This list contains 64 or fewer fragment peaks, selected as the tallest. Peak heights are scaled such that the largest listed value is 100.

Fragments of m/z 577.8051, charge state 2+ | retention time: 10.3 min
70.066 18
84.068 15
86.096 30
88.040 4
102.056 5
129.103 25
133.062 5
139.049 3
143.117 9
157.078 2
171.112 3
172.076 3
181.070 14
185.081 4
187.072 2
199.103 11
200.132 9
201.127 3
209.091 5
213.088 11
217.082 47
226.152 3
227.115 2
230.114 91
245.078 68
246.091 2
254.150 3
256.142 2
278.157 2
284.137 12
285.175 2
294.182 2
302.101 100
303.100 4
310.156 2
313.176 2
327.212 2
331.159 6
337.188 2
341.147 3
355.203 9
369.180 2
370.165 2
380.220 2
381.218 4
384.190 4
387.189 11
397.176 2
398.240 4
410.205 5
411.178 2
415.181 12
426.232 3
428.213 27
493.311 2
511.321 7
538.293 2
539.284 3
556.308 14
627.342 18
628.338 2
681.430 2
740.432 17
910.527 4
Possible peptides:
1. DEGLIAKPTPN, probability 99%
Modified residues: none
Formula: C50H83N13O18
Calculated monoisotopic mass: 1153.5979 Da
Share of listed intensity explained: 77%
Backbone bonds with an ion: 9 of 10
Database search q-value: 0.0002
Protein: Ornithine aminotransferase, mitochondrial (410582, A0A7M7IW91)
Residues: 447-457
Organism: Apis mellifera
Peptide ends: one end was not made by the enzyme
Residues whose order the peaks leave open: D1-E2
Assigned peaks: b3 at 302.101, y2 at 230.114, b2 at 245.078, a2 at 217.082, imm. L/I at 86.096, y4 at 428.213, y6 at 627.342, imm. P at 70.066, y7 at 740.432, y5 at 556.308, b4 at 415.181, a4 at 387.189, y2-NH3 at 213.088, b7-H2O++ at 355.203, int GL-CO at 143.117, y3 at 331.159, y4-H2O at 410.205, imm. E at 102.056, y1 at 133.062, a1 at 88.040, b3 iso1 at 303.100, y9 at 910.527, int AKPT at 398.240, y5-NH3 at 539.284, int GL at 171.112, int KP at 226.152, b4-H2O at 397.176, int EG at 187.072, y5-H2O at 538.293, y4-NH3 at 411.178, y6 iso1 at 628.338

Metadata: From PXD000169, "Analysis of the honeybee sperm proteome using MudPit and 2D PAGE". The sample analysed here came from Apis mellifera. Conditions of this sample: material: sperm; time: adult male, 2-3 weeks after emergence; method: MudPIT, strong cation exchange then C18, Agilent QTOF. Enzymatic digestion was performed using trypsin.